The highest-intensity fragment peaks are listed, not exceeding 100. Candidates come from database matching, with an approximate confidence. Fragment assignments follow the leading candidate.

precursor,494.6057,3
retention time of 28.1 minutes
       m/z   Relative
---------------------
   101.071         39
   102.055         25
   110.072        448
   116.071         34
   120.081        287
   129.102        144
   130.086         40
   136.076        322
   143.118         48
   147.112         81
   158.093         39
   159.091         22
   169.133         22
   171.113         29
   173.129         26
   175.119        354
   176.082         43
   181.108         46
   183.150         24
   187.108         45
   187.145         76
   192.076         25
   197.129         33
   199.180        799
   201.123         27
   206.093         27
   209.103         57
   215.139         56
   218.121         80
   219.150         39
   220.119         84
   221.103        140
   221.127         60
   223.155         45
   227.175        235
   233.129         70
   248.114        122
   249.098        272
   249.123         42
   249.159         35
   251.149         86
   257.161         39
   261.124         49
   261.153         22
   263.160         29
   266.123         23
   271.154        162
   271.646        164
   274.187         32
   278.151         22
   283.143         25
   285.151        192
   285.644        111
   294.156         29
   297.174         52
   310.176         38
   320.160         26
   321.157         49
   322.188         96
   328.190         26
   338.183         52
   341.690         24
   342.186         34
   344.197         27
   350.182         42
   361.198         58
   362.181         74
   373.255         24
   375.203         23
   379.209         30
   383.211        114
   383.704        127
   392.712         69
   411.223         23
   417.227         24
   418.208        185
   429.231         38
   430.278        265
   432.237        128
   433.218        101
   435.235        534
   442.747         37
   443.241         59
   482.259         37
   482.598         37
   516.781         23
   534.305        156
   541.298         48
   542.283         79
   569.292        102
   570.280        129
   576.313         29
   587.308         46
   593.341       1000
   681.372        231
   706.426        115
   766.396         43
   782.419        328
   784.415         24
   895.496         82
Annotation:
- 101.07: a(1)
- 110.07: H immonium
- 120.08: F immonium
- 136.08: Y immonium
- 158.09: y(1)-NH3
- 169.13: internal VP-CO
- 175.12: y(1)
- 181.11: internal AH-CO
- 187.15: internal LT-CO
- 197.13: internal VP
- 209.10: internal AH
- 215.14: internal LT
- 218.12: y(3)++
- 221.13: internal TF-CO
- 223.16: internal HL-CO
- 233.13: internal PY-CO
- 248.11: b(2)-H2O
- 249.10: b(2)-NH3
- 249.12: internal TF
- 251.15: internal HL
- 261.12: internal PY
- 266.12: b(2)
- 285.15: b(5)-H2O++
- 285.64: b(5)-NH3++
- 294.16: b(5)++
- 321.16: y(2)-NH3
- 322.19: internal HLA
- 338.18: y(2)
- 341.69: b(6)-H2O++
- 342.19: b(6)-NH3++
- 344.20: internal FVP
- 361.20: b(3)-H2O
- 362.18: b(3)-NH3
- 379.21: b(3)
- 392.71: b(7)-NH3++
- 417.23: y(3)-H2O
- 418.21: y(3)-NH3
- 432.24: b(4)-H2O
- 433.22: b(4)-NH3
- 435.24: y(3)
- 516.78: y(8)++
- 534.31: y(4)
- 569.29: b(5)-H2O
- 570.28: b(5)-NH3
- 587.31: b(5)
- 681.37: y(5)
- 782.42: y(6)
- 784.42: b(7)-NH3
- 895.50: y(7)
Match: QHLAHLTFVPYR (0.99)
Chemical formula: C70H104N20O16; Calculated mass: 1480.7939 Da; Share of listed intensity explained: 54%; Cleavages seen: 10 of 11; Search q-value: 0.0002; Order taken from the database: Q1-H2

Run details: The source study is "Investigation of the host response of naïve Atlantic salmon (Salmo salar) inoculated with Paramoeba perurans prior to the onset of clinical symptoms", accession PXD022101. Sample origin: Salmo salar. Sample details: material: blood serum. Digestion enzyme: trypsin. Fragmentation: HCD; instrument: Q Exactive.